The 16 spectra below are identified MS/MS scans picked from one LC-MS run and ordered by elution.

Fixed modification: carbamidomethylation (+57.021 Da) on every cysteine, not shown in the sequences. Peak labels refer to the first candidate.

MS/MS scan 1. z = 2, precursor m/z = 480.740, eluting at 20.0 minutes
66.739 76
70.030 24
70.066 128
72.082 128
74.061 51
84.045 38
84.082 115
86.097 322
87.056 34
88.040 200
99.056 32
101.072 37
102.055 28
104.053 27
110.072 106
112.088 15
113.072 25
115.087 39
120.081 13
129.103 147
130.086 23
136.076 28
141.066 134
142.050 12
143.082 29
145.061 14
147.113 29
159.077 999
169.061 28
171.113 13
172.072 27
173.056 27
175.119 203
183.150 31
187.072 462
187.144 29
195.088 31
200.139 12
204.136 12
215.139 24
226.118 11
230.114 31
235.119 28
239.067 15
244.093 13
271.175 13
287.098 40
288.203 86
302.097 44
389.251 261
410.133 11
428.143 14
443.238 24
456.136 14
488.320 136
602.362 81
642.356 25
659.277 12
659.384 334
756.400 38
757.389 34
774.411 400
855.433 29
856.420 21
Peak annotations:
* 175.12 = y1 +R
* 288.20 = y2 +L
* 389.25 = y3 +T
* 488.32 = y4 +V
* 602.36 = y5 +N
* 659.38 = y6 +G
* 774.41 = y7 +D
* 187.07 = b2 +DA
* 302.10 = b3 +D
* 271.18 = y2-NH3
* 642.36 = y6-NH3
* 756.40 = y7-H2O
* 757.39 = y7-NH3
* 169.06 = b2-H2O
* 456.14 = b5-NH3
* 88.04 = a1
* 159.08 = a2
* 145.06 = int. DG-CO
* 172.07 = int. GN
* 173.06 = int. DG
* 187.14 = int. TL-CO
* 215.14 = int. TL
* 244.09 = int. ADG
* 287.10 = int. DGN
* 72.08 = immonium V
* 74.06 = immonium T
* 86.10 = immonium L/I
* 87.06 = immonium N
* 112.09 = immonium R-NH3
Likeliest peptide: DADGNVTLR
Posterior probability: 0.99
Other candidates: nothing close
Explained intensity: 75%
Source protein: Valine--tRNA ligase (valS, A1B4H8)
Organism: Paracoccus denitrificans

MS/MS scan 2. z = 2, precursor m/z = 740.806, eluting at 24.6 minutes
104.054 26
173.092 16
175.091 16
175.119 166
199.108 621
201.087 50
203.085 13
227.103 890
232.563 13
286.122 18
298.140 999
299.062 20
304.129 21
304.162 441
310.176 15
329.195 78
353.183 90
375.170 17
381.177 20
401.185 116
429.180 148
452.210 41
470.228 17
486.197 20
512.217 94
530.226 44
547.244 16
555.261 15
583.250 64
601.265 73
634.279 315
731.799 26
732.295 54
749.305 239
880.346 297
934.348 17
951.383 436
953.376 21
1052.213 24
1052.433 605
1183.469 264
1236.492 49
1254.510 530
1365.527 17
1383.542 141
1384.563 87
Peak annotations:
* 175.12 = y1 +R
* 304.16 = y2 +E
* 547.24 = y4 +QD
* 634.28 = y5 +S
* 749.31 = y6 +D
* 880.35 = y7 +M
* 951.38 = y8 +A
* 1052.43 = y9 +T
* 1183.47 = y10 +M
* 1254.51 = y11 +A
* 1383.54 = y12 +E
* 227.10 = b2 +PE
* 298.14 = b3 +A
* 429.18 = b4 +M
* 530.23 = b5 +T
* 601.27 = b6 +A
* 1236.49 = y11-H2O
* 1365.53 = y12-H2O
* 512.22 = b5-H2O
* 583.25 = b6-H2O
* 199.11 = a2
* 401.19 = a4
* 731.80 = precursor-H2O²⁺
* 173.09 = int. TA
* 175.09 = int. AM-CO
* 201.09 = int. EA
* 203.09 = int. AM
* 375.17 = int. AMTA
* 104.05 = immonium M
Likeliest peptide: PEAMTAMDSQDER
Posterior probability: 0.99
Other candidates: nothing close
Explained intensity: 92%
Source protein: Nucleotide-binding protein Pden_2850 (Pden_2850, A1B5Z0)
Organism: Paracoccus denitrificans

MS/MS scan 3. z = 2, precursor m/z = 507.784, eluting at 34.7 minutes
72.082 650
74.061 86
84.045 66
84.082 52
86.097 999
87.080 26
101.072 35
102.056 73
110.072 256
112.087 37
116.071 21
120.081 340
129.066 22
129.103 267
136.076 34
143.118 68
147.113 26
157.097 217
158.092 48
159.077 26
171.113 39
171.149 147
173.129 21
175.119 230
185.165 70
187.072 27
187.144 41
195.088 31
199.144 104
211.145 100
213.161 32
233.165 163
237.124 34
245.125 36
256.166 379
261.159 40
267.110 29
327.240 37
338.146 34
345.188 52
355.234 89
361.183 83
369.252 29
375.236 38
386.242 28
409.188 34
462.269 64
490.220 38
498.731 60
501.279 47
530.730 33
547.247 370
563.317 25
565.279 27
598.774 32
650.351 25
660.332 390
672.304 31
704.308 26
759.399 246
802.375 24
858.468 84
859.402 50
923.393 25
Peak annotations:
* 175.12 = y1 +R
* 361.18 = y3 +GE
* 547.25 = y5 +GE
* 660.33 = y6 +I
* 759.40 = y7 +V
* 858.47 = y8 +V
* 157.10 = b2 +GV
* 256.17 = b3 +V
* 355.23 = b4 +V
* 158.09 = y1-NH3
* 129.10 = a2
* 327.24 = a4
* 143.12 = int. IG-CO
* 159.08 = int. GE-CO
* 171.11 = int. IG
* 171.15 = int. VV-CO
* 185.17 = int. VI-CO
* 187.07 = int. GE
* 199.14 = int. VV
* 213.16 = int. VI
* 369.25 = int. VVIG
* 72.08 = immonium V
* 84.05 = immonium E-H2O
* 86.10 = immonium L/I
* 102.06 = immonium E
* 112.09 = immonium R-NH3
Likeliest peptide: GVVVIGEGER
Posterior probability: 0.99
Other candidates: nothing close
Explained intensity: 70%
Source protein: Fructose-1,6-bisphosphatase (Pden_1876, A1B377)
Organism: Paracoccus denitrificans

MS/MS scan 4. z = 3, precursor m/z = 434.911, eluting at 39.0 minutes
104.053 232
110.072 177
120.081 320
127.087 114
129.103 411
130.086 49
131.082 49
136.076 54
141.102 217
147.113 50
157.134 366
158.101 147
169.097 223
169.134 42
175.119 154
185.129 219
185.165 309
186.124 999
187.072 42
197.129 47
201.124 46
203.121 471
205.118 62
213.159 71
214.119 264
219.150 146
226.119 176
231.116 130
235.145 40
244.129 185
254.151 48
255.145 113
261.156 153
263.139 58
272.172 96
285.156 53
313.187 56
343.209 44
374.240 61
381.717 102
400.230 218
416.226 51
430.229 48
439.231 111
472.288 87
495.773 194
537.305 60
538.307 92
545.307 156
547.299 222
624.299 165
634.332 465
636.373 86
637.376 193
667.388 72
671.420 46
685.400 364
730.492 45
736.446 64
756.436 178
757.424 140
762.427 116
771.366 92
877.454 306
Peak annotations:
* 175.12 = y1 +R
* 272.17 = y2 +P
* 343.21 = y3 +A
* 400.23 = y4 +G
* 547.30 = y5 +F
* 634.33 = y6 +S
* 762.43 = y7 +K
* 381.72 = y7²⁺
* 877.45 = y8 +D
* 439.23 = y8²⁺
* 495.77 = y9²⁺ +I
* 545.31 = y10²⁺ +V
* 214.12 = b2 +NV
* 313.19 = b3 +V
* 255.15 = y2-NH3
* 430.23 = y8-H2O²⁺
* 186.12 = a2
* 141.10 = int. AP-CO
* 169.10 = int. AP
* 185.17 = int. VI-CO
* 213.16 = int. VI
* 226.12 = int. GAP
* 244.13 = int. DK
* 120.08 = immonium F
Likeliest peptide: NVVIDKSFGAPR
Posterior probability: 0.99
Other candidates: nothing close
Explained intensity: 51%
Source protein: Chaperonin GroEL (groEL1, A1B877)
Organism: Paracoccus denitrificans

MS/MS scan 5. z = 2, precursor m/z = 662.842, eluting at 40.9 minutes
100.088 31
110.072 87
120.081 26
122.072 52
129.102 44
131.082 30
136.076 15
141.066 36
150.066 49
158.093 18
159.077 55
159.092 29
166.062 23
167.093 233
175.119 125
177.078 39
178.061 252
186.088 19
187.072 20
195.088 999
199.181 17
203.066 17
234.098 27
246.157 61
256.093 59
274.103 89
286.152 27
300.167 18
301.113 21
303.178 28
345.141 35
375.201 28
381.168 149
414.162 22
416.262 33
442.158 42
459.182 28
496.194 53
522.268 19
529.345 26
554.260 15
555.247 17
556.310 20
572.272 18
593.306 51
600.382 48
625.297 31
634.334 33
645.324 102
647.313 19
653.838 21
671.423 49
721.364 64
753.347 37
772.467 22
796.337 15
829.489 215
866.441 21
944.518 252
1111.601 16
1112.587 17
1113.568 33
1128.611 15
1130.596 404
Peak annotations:
* 175.12 = y1 +R
* 303.18 = y2 +Q
* 416.26 = y3 +I
* 529.35 = y4 +I
* 600.38 = y5 +A
* 671.42 = y6 +A
* 772.47 = y7 +T
* 829.49 = y8 +G
* 944.52 = y9 +D
* 1130.60 = y10 +W
* 634.33 = y11²⁺ +H
* 195.09 = b2 +GH
* 381.17 = b3 +W
* 496.19 = b4 +D
* 796.34 = b8
* 158.09 = y1-NH3
* 286.15 = y2-NH3
* 1112.59 = y10-H2O
* 1113.57 = y10-NH3
* 177.08 = b2-H2O
* 167.09 = a2
* 653.84 = precursor-H2O²⁺
* 131.08 = int. GT-CO
* 141.07 = int. GT-H2O
* 159.08 = int. GT
* 256.09 = int. DGT-H2O
* 274.10 = int. DGT
* 345.14 = int. DGTA
* 110.07 = immonium H
* 159.09 = immonium W
Likeliest peptide: GHWDGTAAIIQR
Posterior probability: 0.99
Other candidates: nothing close
Explained intensity: 72%
Source protein: NADH-quinone oxidoreductase chain 1 (nqo1, P29913)
Organism: Paracoccus denitrificans

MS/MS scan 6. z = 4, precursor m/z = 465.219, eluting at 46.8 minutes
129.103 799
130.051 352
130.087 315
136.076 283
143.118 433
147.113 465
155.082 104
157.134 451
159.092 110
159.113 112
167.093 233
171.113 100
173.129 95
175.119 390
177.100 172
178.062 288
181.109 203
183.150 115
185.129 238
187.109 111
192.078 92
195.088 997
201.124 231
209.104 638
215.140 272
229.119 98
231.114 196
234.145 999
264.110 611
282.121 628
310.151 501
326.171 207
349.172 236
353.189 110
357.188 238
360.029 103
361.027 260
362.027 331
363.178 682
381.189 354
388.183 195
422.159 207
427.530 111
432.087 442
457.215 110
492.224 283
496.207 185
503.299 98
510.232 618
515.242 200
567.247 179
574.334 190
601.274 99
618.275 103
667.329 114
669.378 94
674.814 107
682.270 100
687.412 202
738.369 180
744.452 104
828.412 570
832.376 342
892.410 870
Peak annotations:
* 147.11 = y1 +K
* 234.15 = y2 +S
* 349.17 = y3 +D
* 496.21 = y4 +M(+15.99)
* 567.25 = y5 +A
* 682.27 = y6 +D
* 892.41 = y8 +PL
* 515.24 = y9²⁺ +H
* 601.27 = y11²⁺ +TA
* 674.81 = y12²⁺ +F
* 195.09 = b2 +GH
* 282.12 = b3 +S
* 381.19 = b4 +V
* 510.23 = b5 +E
* 129.10 = y1-H2O
* 130.09 = y1-NH3
* 618.28 = y6-CH4SO
* 828.41 = y8-CH4SO
* 264.11 = b3-H2O
* 363.18 = b4-H2O
* 492.22 = b5-H2O
* 167.09 = a2
* 159.11 = int. SV-CO
* 181.11 = int. AH-CO
* 187.11 = int. SV
* 201.12 = int. VE-CO
* 209.10 = int. AH
* 229.12 = int. VE
* 310.15 = int. TAH
* 326.17 = int. PLD
Likeliest peptide: GHSVEFTAHPLDAM(+15.99)DSK
Posterior probability: 0.99
Other candidates: nothing close
Explained intensity: 62%
Source protein: Carboxynorspermidine dehydrogenase (Pden_2955, A1B695)
Organism: Paracoccus denitrificans

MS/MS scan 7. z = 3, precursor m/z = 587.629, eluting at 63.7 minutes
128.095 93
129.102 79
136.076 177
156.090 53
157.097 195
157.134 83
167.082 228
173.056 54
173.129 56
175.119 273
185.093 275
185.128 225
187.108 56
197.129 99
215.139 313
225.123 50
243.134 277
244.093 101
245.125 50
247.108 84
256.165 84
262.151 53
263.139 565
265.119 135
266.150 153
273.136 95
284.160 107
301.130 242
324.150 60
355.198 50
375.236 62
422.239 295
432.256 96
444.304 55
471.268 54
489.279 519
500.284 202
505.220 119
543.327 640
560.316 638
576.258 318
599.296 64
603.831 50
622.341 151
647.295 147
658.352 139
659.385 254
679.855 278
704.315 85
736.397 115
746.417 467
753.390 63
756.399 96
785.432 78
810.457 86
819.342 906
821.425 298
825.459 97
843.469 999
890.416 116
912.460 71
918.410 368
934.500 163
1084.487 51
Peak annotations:
* 175.12 = y1 +R
* 262.15 = y2 +S
* 375.24 = y3 +L
* 432.26 = y4 +G
* 489.28 = y5 +G
* 560.32 = y6 +A
* 659.39 = y7 +V
* 746.42 = y8 +S
* 843.47 = y9 +P
* 422.24 = y9²⁺
* 301.13 = b2 +HY
* 505.22 = b4 +GF
* 576.26 = b5 +A
* 647.30 = b6 +A
* 324.15 = b6²⁺
* 704.32 = b7 +G
* 819.34 = b8 +D
* 918.41 = b9 +V
* 245.13 = y2-NH3
* 471.27 = y5-H2O
* 825.46 = y9-H2O
* 1084.49 = b11-H2O
* 273.14 = a2
* 890.42 = a9
* 157.10 = int. PS-CO
* 167.08 = int. PS-H2O
* 173.06 = int. GD
* 185.09 = int. PS
* 187.11 = int. SV
* 197.13 = int. VP
* 244.09 = int. AGD
* 266.15 = int. VPS-H2O
* 284.16 = int. VPS
* 355.20 = int. PSVA
* 136.08 = immonium Y
Likeliest peptide: HYGFAAGDVPSVAGGLSR
Posterior probability: 0.99
Other candidates: nothing close
Explained intensity: 63%
Source protein: Phenylalanine--tRNA ligase alpha subunit (pheS, A1B4B8)
Organism: Paracoccus denitrificans

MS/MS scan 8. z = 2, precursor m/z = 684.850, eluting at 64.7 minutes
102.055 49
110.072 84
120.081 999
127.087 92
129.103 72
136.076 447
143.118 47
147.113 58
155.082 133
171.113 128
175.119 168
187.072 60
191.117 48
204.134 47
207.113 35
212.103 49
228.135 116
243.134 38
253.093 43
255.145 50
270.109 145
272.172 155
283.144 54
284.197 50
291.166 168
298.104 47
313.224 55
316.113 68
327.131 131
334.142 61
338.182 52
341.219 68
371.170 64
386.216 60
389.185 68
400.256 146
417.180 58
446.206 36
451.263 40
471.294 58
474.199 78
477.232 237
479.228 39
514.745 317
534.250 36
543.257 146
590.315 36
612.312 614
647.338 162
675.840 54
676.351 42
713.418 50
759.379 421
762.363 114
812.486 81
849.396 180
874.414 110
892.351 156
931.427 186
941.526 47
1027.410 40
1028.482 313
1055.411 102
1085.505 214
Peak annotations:
* 175.12 = y1 +R
* 272.17 = y2 +P
* 386.22 = y3 +N
* 612.31 = y5 +PE
* 759.38 = y6 +F
* 874.41 = y7 +D
* 931.43 = y8 +G
* 1028.48 = y9 +P
* 514.75 = y9²⁺
* 1085.51 = y10 +G
* 543.26 = y10²⁺
* 171.11 = b2 +LG
* 284.20 = b3 +L
* 341.22 = b4 +G
* 255.15 = y2-NH3
* 534.25 = y10-H2O²⁺
* 143.12 = a2
* 313.22 = a4
* 675.84 = precursor-H2O²⁺
* 127.09 = int. GP-CO
* 155.08 = int. GP
* 212.10 = int. NP
* 228.14 = int. GLG
* 270.11 = int. PGD
* 327.13 = int. GPGD
* 417.18 = int. PGDF
* 102.06 = immonium E
* 120.08 = immonium F
Likeliest peptide: LGLGPGDFPENPR
Posterior probability: 0.99
Other candidates: nothing close
Explained intensity: 61%
Source protein: L-carnitine dehydratase/bile acid-inducible protein F (Pden_4104, A1B9H6)
Organism: Paracoccus denitrificans

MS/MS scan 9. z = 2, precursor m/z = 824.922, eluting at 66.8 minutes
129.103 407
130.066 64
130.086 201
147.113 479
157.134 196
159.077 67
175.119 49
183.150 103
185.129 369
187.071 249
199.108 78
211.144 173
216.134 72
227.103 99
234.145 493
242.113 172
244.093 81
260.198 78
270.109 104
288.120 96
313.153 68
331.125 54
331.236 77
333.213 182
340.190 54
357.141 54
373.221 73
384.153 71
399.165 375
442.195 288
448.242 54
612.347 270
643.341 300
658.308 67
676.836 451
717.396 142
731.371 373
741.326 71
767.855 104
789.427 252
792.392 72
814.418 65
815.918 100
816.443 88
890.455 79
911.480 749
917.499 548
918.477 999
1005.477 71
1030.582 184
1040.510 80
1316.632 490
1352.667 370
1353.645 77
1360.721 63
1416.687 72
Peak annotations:
* 147.11 = y1 +K
* 234.15 = y2 +S
* 333.21 = y3 +V
* 448.24 = y4 +D
* 731.37 = y6 +PW
* 789.43 = b7
* 918.48 = b8 +E
* 1316.63 = b11 +PWD
* 129.10 = y1-H2O
* 130.09 = y1-NH3
* 216.13 = y2-H2O
* 815.92 = precursor-H2O²⁺
* 244.09 = int. DAG
* 340.19 = int. IEP
* 399.17 = int. PWD
Likeliest peptide: YRDAGLIEPWDVSK
Posterior probability: 0.90
Other candidates: nothing close
Explained intensity: 41%
Source protein: ABC polyamine transporter, periplasmic substrate-binding protein (Pden_4502, A1BAM2)
Organism: Paracoccus denitrificans
Probably mixed in: LALPGSAEPAMPAAPTR/2 at m/z 825.44, with y1 175.12, b2 185.13, y3 373.22, y6 612.35, y9 911.48, y14 1352.67

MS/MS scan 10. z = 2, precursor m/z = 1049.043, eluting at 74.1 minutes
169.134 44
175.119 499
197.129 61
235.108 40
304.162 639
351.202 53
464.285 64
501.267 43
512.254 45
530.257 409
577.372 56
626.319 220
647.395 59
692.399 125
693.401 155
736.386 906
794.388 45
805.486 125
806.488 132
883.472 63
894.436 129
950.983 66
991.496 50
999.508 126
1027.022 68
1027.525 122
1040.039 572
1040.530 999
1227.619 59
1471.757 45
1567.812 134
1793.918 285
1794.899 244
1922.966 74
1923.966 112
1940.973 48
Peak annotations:
* 175.12 = y1 +R
* 304.16 = y2 +E
* 530.26 = y4 +PE
* 1471.76 = y12
* 736.39 = y12²⁺
* 894.44 = y15²⁺ +SND
* 950.98 = y16²⁺ +L
* 999.51 = y17²⁺ +P
* 197.13 = b2 +VP
* 626.32 = b6
* 1567.81 = b14
* 1793.92 = b16 +PE
* 1922.97 = b17 +E
* 512.25 = y4-H2O
* 883.47 = y7-NH3
* 1227.62 = y10-NH3
* 169.13 = a2
* 1040.04 = precursor-H2O²⁺
* 1040.53 = precursor-NH3²⁺
* 1923.97 = b17 13C
Likeliest peptide: VPLSNDVQSWATLRPEER
Posterior probability: 0.90
Other candidates: nothing close
Explained intensity: 79%
Source protein: Ribonucleoside-diphosphate reductase subunit beta (Pden_4378, A1BA98)
Organism: Paracoccus denitrificans

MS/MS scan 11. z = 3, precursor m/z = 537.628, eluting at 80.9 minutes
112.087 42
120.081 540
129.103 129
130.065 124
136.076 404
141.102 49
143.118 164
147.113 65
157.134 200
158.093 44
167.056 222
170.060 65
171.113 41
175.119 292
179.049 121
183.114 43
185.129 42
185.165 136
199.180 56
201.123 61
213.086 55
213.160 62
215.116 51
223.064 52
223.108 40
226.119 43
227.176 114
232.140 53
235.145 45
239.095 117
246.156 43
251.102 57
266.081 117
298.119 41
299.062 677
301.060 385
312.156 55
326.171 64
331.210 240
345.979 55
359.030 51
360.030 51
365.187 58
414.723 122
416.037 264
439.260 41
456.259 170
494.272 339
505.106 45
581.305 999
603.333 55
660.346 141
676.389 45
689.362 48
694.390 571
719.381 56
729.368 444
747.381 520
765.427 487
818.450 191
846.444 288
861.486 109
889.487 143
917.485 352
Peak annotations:
* 175.12 = y1 +R
* 232.14 = y2 +G
* 331.21 = y3 +V
* 494.27 = y4 +Y
* 581.31 = y5 +S
* 694.39 = y6 +L
* 765.43 = y7 +A
* 456.26 = b4
* 603.33 = b5 +F
* 660.35 = b6 +G
* 747.38 = b7 +S
* 846.44 = b8 +V
* 917.49 = b9 +A
* 158.09 = y1-NH3
* 215.12 = y2-NH3
* 719.38 = y14-NH3²⁺
* 729.37 = b7-H2O
* 365.19 = b7-H2O²⁺
* 414.72 = b8-H2O²⁺
* 818.45 = a8
* 889.49 = a9
* 143.12 = int. GL-CO
* 157.13 = int. AL-CO
* 171.11 = int. GL
* 183.11 = int. LS-H2O
* 185.13 = int. AL
* 201.12 = int. LS
* 223.11 = int. SY-CO
* 251.10 = int. SY
* 112.09 = immonium R-NH3
* 120.08 = immonium F
* 136.08 = immonium Y
Likeliest peptide: REGLFGSVALSYVGR
Posterior probability: 0.99
Other candidates: nothing close
Explained intensity: 67%
Source protein: DUF481 domain-containing protein (Pden_1551, A1B2A7)
Organism: Paracoccus denitrificans

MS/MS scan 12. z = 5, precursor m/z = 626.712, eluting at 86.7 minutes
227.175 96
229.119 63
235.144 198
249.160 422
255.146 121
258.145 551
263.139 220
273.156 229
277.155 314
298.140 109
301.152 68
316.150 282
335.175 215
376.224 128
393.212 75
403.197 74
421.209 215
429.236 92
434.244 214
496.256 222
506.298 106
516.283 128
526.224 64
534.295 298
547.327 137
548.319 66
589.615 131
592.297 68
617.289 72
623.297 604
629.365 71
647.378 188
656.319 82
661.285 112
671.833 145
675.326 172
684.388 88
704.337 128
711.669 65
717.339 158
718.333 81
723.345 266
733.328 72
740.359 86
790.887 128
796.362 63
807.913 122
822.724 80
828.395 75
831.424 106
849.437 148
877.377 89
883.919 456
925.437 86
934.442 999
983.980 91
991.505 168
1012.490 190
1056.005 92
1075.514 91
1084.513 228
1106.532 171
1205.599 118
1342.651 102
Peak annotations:
* 335.18 = y3 +GMK
* 434.24 = y4 +V
* 547.33 = y5 +I
* 684.39 = y6 +H
* 991.51 = y9 +SGY
* 496.26 = y9²⁺
* 1106.53 = y10 +D
* 1205.60 = y11 +V
* 1342.65 = y12 +H
* 671.83 = y12²⁺
* 740.36 = y13²⁺ +H
* 790.89 = y14²⁺ +T
* 883.92 = y16²⁺ +GE
* 589.62 = y16³⁺
* 934.44 = y17²⁺ +T
* 623.30 = y17³⁺
* 983.98 = y18²⁺ +V
* 656.32 = y18³⁺
* 675.33 = y19³⁺ +G
* 1056.01 = y20²⁺ +S
* 704.34 = y20³⁺
* 1084.51 = y21²⁺ +G
* 723.35 = y21³⁺
* 828.40 = y24³⁺ +SDL
* 258.15 = b3 +SAV
* 421.21 = b4 +Y
* 534.30 = b5 +L
* 647.38 = b6 +L
* 849.44 = b8 +SD
* 925.44 = y17-H2O²⁺
* 1075.51 = y21-H2O²⁺
* 403.20 = b4-H2O
* 516.28 = b5-H2O
* 629.37 = b6-H2O
* 831.42 = b8-H2O
* 393.21 = a4
* 506.30 = a5
* 227.18 = int. LL
* 229.12 = int. DL
* 235.14 = int. VY-CO
* 249.16 = int. YL-CO
* 263.14 = int. VY
* 277.16 = int. YL
* 298.14 = int. LSD-H2O
* 301.15 = int. GSGV
* 316.15 = int. LSD
* 376.22 = int. VYL
* 429.24 = int. LLSD
Likeliest peptide: SAVYLLSDLGSGVTGETHHVDSGYHIVGMK
Posterior probability: 0.99
Other candidates: nothing close
Explained intensity: 85%
Source protein: Enoyl-[acyl-carrier-protein] reductase [NADH] (Pden_0857, A1B0C5)
Organism: Paracoccus denitrificans

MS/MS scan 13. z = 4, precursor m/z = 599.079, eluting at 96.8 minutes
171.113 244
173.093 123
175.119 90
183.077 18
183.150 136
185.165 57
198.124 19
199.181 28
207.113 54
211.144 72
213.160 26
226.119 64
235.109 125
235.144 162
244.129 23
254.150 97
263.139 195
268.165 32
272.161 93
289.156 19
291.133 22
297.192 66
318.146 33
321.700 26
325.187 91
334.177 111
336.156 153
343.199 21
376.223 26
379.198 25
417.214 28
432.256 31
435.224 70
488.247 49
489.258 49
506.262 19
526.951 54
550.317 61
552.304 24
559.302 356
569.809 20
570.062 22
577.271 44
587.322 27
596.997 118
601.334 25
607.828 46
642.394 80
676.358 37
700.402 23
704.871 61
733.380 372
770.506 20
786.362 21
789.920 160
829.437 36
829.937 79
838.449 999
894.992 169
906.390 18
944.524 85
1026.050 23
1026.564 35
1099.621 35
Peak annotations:
* 175.12 = y1 +R
* 770.51 = y7
* 1099.62 = y10 +AEE
* 550.32 = y10²⁺
* 607.83 = y11²⁺ +D
* 676.36 = y12²⁺ +H
* 704.87 = y13²⁺ +G
* 733.38 = y14²⁺ +G
* 489.26 = y14³⁺
* 789.92 = y15²⁺ +L
* 526.95 = y15³⁺
* 838.45 = y16²⁺ +P
* 559.30 = y16³⁺
* 894.99 = y17²⁺ +L
* 597.00 = y17³⁺
* 944.52 = y18²⁺ +V
* 1026.05 = y19²⁺ +Y
* 171.11 = b2 +VA
* 272.16 = b3 +T
* 343.20 = b4 +A
* 506.26 = b5 +Y
* 829.44 = y16-H2O²⁺
* 829.94 = y16-NH3²⁺
* 254.15 = b3-H2O
* 325.19 = b4-H2O
* 488.25 = b5-H2O
* 587.32 = b6-H2O
* 700.40 = b7-H2O
* 173.09 = int. AT
* 183.15 = int. LP-CO
* 185.17 = int. VL-CO
* 207.11 = int. AY-CO
* 211.14 = int. LP
* 213.16 = int. VL
* 226.12 = int. ATA-H2O
* 235.11 = int. AY
* 235.14 = int. YV-CO
* 244.13 = int. ATA
* 263.14 = int. YV
* 268.17 = int. PLG
* 318.15 = int. TAY-H2O
* 334.18 = int. AYV
* 336.16 = int. TAY
* 376.22 = int. YVL
* 435.22 = int. TAYV
* 577.27 = int. PLGGHD
Likeliest peptide: VATAYVLPLGGHDAEEALAALRR
Posterior probability: 0.99
Other candidates: nothing close
Explained intensity: 90%
Source protein: Ribosome-binding factor A (rbfA, A1B5T9)
Organism: Paracoccus denitrificans

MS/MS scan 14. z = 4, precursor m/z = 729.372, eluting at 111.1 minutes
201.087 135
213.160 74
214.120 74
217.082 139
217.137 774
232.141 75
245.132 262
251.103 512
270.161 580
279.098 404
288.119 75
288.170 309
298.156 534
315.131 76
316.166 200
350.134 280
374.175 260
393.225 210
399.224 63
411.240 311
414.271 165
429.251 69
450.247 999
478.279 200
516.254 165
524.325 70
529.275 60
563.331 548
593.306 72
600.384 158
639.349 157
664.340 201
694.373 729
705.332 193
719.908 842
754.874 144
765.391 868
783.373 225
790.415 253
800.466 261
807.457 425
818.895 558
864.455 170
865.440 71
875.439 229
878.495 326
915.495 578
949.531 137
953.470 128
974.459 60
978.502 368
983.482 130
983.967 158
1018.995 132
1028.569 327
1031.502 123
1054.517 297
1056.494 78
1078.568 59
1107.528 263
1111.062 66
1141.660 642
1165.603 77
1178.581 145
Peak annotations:
* 393.23 = y3 +FAR
* 450.25 = y4 +G
* 563.33 = y5 +L
* 694.37 = y6 +M
* 807.46 = y7 +L
* 878.50 = y8 +A
* 949.53 = y9 +A
* 1078.57 = y10 +E
* 1165.60 = y11 +S
* 399.22 = b4
* 1056.49 = b11
* 705.33 = b15²⁺
* 754.87 = b16²⁺ +V
* 783.37 = b17²⁺ +G
* 818.90 = b18²⁺ +A
* 875.44 = b19²⁺ +I
* 983.48 = b21²⁺ +SE
* 1019.00 = b22²⁺ +A
* 1054.52 = b23²⁺ +A
* 1111.06 = b24²⁺ +L
* 978.50 = y20-H2O²⁺
* 974.46 = b21-H2O²⁺
* 288.12 = int. SEA
* 429.25 = int. ALML
Likeliest peptide: VALDPGHGGHDPGAQVGAISEAALMLGFAR
Posterior probability: 0.99
Other candidates: nothing close
Explained intensity: 36%
Source protein: N-acetylmuramoyl-L-alanine amidase (Pden_1817, A1B320)
Organism: Paracoccus denitrificans

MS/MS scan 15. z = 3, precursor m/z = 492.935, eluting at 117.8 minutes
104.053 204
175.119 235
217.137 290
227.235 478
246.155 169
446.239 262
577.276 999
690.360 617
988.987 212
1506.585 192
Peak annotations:
* 175.12 = y1 +R
* 246.16 = y2 +A
* 446.24 = y4 +AE
* 577.28 = y5 +M
* 690.36 = y6 +L
* 217.14 = a2
* 104.05 = immonium M
Likeliest peptide: MLSTALAVLMAEAR
Posterior probability: 0.90
Other candidates: nothing close
Explained intensity: 76%
Source protein: Phosphate butyryltransferase (Pden_4209, A1B9S9)
Organism: Paracoccus denitrificans

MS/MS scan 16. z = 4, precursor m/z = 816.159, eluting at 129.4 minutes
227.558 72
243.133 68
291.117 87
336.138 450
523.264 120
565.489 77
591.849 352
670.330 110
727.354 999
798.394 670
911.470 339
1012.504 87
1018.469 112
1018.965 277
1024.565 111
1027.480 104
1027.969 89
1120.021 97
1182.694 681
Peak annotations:
* 523.26 = y4
* 670.33 = y5 +F
* 727.35 = y6 +G
* 798.39 = y7 +A
* 911.47 = y8 +L
* 1024.57 = y9 +I
* 1027.48 = b18²⁺
* 1018.47 = b18-H2O²⁺
* 1018.97 = b18-NH3²⁺
Likeliest peptide: SDRVPDIDSTYKFDPDTTLAILAGFAYNR
Posterior probability: 0.90
Other candidates: nothing close
Explained intensity: 58%
Source protein: Cobaltochelatase subunit CobS (Pden_2189, A1B437)
Organism: Paracoccus denitrificans

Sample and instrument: The sample analysed here came from Paracoccus denitrificans PD1222. Digested with trypsin. The instrument used was Q Exactive.